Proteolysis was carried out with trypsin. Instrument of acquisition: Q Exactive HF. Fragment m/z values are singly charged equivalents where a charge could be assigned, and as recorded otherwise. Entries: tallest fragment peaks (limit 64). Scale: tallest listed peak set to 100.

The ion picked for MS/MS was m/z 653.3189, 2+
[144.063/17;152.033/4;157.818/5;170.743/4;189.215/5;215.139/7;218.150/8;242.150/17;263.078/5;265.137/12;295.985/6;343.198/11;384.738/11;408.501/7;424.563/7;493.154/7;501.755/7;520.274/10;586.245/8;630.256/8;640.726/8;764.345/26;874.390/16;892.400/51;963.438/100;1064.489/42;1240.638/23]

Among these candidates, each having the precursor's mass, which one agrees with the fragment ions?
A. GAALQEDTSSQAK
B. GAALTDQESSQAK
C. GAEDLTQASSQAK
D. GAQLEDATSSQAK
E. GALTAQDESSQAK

Final answer: E, GALTAQDESSQAK.

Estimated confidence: almost certain
Assignments: int. LT 215.139, y2 218.150, b3 242.150, b4 343.198, y5 520.274, y7 764.345, y8-18 874.390, y8 892.400, y9 963.438, y10 1064.489